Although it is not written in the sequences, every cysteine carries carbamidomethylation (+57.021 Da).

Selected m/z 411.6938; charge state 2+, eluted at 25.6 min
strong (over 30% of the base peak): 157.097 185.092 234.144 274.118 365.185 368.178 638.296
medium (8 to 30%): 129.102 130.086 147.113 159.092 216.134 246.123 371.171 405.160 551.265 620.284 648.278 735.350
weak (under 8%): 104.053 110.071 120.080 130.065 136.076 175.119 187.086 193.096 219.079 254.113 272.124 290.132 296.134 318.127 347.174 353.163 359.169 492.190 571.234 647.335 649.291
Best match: SPSWMSK
P(correct): 0.99
Mods: none; Calculated mass: 821.3742 Da; Precursor error: -1.4 ppm
Assignments:
- 147.113: y1
- 234.144: y2
- 365.185: y3
- 551.265: y4
- 638.296: y5
- 735.350: y6
- 368.178: y6^2+
- 185.092: b2
- 272.124: b3
- 129.102: y1-18
- 130.086: y1-17
- 216.134: y2-18
- 347.174: y3-18
- 620.284: y5-18
- 359.169: y6-18^2+
- 254.113: b3-18
- 571.234: b5-18
- 157.097: a2
- 219.079: int. MS
- 246.123: int. SW-28
- 274.118: int. SW
- 290.132: int. WM-28
- 318.127: int. WM
- 353.163: int. PSW-18
- 371.171: int. PSW
- 405.160: int. SWM
- 492.190: int. SWMS
- 104.053: imm M
- 159.092: imm W

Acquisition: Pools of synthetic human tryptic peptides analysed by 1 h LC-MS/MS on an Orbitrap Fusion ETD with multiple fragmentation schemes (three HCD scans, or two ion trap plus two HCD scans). Experimental condition: run type: standard. Fragmentation method: HCD. Sample: chemically synthesised peptides.